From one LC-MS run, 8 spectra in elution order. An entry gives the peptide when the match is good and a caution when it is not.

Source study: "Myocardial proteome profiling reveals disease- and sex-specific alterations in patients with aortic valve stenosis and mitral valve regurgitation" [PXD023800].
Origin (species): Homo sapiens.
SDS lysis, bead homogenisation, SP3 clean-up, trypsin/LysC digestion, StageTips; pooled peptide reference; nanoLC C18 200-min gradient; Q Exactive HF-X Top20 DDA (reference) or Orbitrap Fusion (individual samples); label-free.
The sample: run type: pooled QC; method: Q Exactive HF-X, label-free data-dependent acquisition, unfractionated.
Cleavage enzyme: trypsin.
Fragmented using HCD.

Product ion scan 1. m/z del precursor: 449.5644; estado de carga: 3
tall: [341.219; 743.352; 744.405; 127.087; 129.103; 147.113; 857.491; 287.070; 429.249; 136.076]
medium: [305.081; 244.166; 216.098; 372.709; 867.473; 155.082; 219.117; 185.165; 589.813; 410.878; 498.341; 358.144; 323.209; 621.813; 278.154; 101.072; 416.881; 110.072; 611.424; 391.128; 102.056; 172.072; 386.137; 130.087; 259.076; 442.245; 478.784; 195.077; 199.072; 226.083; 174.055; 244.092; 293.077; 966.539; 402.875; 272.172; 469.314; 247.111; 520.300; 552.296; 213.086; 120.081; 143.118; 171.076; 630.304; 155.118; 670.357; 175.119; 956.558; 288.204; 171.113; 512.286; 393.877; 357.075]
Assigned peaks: 147.113 -> y1, 244.166 -> y2, 341.219 -> y3, 171.113 -> y3++, 469.314 -> y4, 744.405 -> y6, 372.709 -> y6++, 857.491 -> y7, 429.249 -> y7++, 956.558 -> y8, 478.784 -> y8++, 552.296 -> y9++, 244.092 -> b2, 391.128 -> b3, 129.103 -> y1-H2O, 130.087 -> y1-NH3, 323.209 -> y3-H2O, 670.357 -> y5-NH3, 520.300 -> y9-CH4SO++, 226.083 -> b2-H2O, 216.098 -> a2, 102.056 -> imm E
Potential peptides: {"NEM[Oxidation]VIGW[Dioxidation]KPPK": "90%"}
Modified residues: oxidation on M3 and dioxidation on W7 | Elemental formula: C60H95N15O18S | Explained intensity: 43% | Order taken from the database: N1-E2, G6-W7

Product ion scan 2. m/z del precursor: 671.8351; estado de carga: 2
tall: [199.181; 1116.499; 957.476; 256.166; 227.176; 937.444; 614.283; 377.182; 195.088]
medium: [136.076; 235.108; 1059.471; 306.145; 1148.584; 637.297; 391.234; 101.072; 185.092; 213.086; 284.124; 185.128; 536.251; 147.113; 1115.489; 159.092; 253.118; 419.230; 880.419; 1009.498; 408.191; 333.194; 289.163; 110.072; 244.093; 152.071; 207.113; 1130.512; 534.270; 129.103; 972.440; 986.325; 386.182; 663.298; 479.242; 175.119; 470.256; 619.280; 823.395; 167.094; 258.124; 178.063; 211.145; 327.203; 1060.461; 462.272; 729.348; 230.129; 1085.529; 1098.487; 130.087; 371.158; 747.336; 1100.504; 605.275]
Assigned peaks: 175.119 -> y1, 289.163 -> y2, 619.280 -> y5, 747.336 -> y6, 957.476 -> y8, 479.242 -> y8++, 1085.529 -> y9, 258.124 -> b2, 386.182 -> b3, 534.270 -> y9-H2O++, 230.129 -> a2, 101.072 -> imm Q, 159.092 -> imm W
Potential peptides: {"WAQPLQNTDNR": "60%", "something else": "40%"}

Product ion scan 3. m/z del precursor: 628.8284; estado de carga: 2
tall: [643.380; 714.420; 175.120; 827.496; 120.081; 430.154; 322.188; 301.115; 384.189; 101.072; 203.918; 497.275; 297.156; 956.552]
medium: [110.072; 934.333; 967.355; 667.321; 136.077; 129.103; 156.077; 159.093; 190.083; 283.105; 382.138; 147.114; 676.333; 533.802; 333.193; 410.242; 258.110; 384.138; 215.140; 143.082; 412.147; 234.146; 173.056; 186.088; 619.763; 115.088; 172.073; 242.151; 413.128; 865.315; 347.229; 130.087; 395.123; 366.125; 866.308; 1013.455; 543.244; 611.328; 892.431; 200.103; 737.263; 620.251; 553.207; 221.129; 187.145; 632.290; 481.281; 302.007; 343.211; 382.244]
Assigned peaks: 147.114 -> y1, 234.146 -> y2, 347.229 -> y3, 643.380 -> y6, 322.188 -> y6++, 714.420 -> y7, 827.496 -> y8, 956.552 -> y9, 173.056 -> b2, 301.115 -> b3, 430.154 -> b4, 543.244 -> b5, 129.103 -> y1-H2O, 130.087 -> y1-NH3, 533.802 -> y10-H2O++, 283.105 -> b3-H2O, 412.147 -> b4-H2O, 413.128 -> b4-NH3, 892.431 -> b9-H2O, 186.088 -> int(GQ), 200.103 -> int(AQ), 242.151 -> int(QI), 258.110 -> int(QE), 297.156 -> int(PAQ), 410.242 -> int(PAQI), 497.275 -> int(PAQIS), 101.072 -> imm Q
Potential peptides: {"N[Deamidated]GQEIAPAQISK": "95%"}
Modified residues: deamidation on N1 | Elemental formula: C53H89N15O20 | Explained intensity: 54% | Order taken from the database: N1-G2, P7-Q9

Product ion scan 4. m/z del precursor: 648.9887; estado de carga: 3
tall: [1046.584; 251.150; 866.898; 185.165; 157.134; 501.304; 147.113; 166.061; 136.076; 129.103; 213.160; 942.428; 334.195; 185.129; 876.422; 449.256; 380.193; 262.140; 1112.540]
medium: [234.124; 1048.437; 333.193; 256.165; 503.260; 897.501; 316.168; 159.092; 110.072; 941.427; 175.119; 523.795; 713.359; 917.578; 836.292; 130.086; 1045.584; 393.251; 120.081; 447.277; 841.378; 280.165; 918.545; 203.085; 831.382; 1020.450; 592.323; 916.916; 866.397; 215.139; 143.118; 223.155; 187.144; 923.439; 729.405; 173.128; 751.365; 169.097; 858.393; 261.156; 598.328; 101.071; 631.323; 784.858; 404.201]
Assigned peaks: 147.113 -> y1, 501.304 -> y5, 251.150 -> y5++, 729.405 -> y7, 897.501 -> y9, 449.256 -> y9++, 751.365 -> y16++, 831.382 -> y17++, 866.898 -> y18++, 923.439 -> y19++, 213.160 -> b2, 1048.437 -> b11, 129.103 -> y1-H2O, 130.086 -> y1-NH3, 858.393 -> y18-NH3++, 185.165 -> a2, 1020.450 -> a11
Potential peptides: {"VLAC[Carbamidomethyl]NAGGPGEPAEVPGTVK, carrying a sodium ion in place of a proton (+21.982 Da) at an undetermined site": "40%", "something else": "60%"}

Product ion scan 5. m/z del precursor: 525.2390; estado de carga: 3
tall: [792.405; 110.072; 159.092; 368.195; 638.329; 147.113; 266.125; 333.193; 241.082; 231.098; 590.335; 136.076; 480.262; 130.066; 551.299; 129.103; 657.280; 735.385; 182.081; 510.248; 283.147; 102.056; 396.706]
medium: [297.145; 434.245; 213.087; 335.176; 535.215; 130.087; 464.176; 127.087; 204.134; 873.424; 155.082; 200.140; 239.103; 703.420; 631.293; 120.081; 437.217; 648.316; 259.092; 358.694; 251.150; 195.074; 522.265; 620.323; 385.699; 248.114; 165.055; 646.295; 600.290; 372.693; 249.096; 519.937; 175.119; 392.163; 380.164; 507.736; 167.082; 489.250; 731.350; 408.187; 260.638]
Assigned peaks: 182.081 -> y1, 239.103 -> y2, 489.250 -> y4, 731.350 -> y6, 266.125 -> b3, 510.248 -> b5, 657.280 -> b6, 248.114 -> b3-H2O, 392.163 -> int(PFM[Oxidation]), 110.072 -> imm H, 120.081 -> imm F, 136.076 -> imm Y, 159.092 -> imm W
Potential peptides: {"AGHPFM[Oxidation]WNQHLGY": "90%"}
Modified residues: oxidation on M6 | Elemental formula: C73H96N20O18S | Explained intensity: 25% | Order taken from the database: A1-H3, P4-F5, N8-Q9, H10-L11

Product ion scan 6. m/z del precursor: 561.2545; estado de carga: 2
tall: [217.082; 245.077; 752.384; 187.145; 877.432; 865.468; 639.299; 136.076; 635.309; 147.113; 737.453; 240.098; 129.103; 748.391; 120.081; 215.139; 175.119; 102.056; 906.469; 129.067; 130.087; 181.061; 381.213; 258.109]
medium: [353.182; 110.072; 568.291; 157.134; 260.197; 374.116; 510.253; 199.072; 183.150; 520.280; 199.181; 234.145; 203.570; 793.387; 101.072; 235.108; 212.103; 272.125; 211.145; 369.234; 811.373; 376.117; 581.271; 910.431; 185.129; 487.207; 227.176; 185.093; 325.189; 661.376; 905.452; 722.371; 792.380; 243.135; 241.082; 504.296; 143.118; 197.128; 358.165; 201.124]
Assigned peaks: 147.113 -> y1, 260.197 -> y2, 520.280 -> y4, 635.309 -> y5, 748.391 -> y6, 877.432 -> y7, 245.077 -> b2, 374.116 -> b3, 487.207 -> b4, 129.103 -> y1-H2O, 130.087 -> y1-NH3, 217.082 -> a2, 376.117 -> int(DEM), 102.056 -> imm E
Potential peptides: {"N[Deamidated]EEIDEMIK": "98%"}
Modified residues: deamidation on N1 | Elemental formula: C46H76N10O20S | Explained intensity: 33% | Order taken from the database: N1-E2, E6-M7

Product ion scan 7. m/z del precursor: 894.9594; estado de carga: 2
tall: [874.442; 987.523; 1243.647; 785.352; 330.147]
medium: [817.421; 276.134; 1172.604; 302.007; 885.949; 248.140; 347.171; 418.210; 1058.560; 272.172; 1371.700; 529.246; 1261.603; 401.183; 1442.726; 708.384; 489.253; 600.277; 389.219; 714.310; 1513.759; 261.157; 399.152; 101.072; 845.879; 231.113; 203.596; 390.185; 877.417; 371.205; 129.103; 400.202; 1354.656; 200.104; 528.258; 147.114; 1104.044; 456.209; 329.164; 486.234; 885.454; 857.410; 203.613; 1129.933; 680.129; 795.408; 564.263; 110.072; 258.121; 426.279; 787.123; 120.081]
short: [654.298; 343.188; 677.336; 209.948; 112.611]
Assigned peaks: 147.114 -> y1, 261.157 -> y2, 389.219 -> y3, 817.421 -> y6, 874.442 -> y7, 987.523 -> y8, 1058.560 -> y9, 1172.604 -> y10, 1243.647 -> y11, 1371.700 -> y12, 1442.726 -> y13, 1513.759 -> y14, 276.134 -> b2, 347.171 -> b3, 418.210 -> b4, 129.103 -> y1-H2O, 371.205 -> y3-H2O, 857.410 -> y7-NH3, 1354.656 -> y12-NH3, 258.121 -> b2-H2O, 329.164 -> b3-H2O, 330.147 -> b3-NH3, 400.202 -> b4-H2O, 401.183 -> b4-NH3, 528.258 -> b5-H2O, 529.246 -> b5-NH3, 600.277 -> b6-NH3, 714.310 -> b7-NH3, 785.352 -> b8-NH3, 101.072 -> a1, 248.140 -> a2, 885.949 -> precursor-H2O++, 200.104 -> int(AQ), 486.234 -> int(IGPW[Dioxidation]), 120.081 -> imm F
Potential peptides: {"QFAAQANAIGPW[Dioxidation]IQNK": "85%", "something else": "15%"}
Modified residues: dioxidation on W12 | Elemental formula: C80H121N23O24 | Explained intensity: 73% | Order taken from the database: Q1-F2, P11-I13

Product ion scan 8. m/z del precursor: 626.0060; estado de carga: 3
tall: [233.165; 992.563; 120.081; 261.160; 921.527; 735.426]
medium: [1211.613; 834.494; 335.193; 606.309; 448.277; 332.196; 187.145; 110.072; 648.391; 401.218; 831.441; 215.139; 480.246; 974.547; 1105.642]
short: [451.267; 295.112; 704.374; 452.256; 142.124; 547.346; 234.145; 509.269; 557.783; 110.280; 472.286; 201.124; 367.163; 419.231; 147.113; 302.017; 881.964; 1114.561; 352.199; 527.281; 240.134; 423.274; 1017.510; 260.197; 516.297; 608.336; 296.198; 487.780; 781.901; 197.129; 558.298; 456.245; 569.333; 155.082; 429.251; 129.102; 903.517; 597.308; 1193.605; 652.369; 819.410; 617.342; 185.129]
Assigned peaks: 516.297 -> y4, 617.342 -> y5, 704.374 -> y6, 819.410 -> y7, 1017.510 -> y9, 1114.561 -> y10, 557.783 -> y10++, 1211.613 -> y11, 606.309 -> y11++, 781.901 -> y14++, 831.441 -> y15++, 881.964 -> y16++, 215.139 -> b2, 1193.605 -> y11-H2O, 597.308 -> y11-H2O++, 197.129 -> b2-H2O, 296.198 -> b3-H2O, 187.145 -> a2, 110.072 -> imm H
Potential peptides: {"LTVTLHPPPTDSTLRPM": "90%"}
Modified residues: none | Elemental formula: C83H138N22O25S | Explained intensity: 15% | Order taken from the database: T4-H6, P9-T10, L14-M17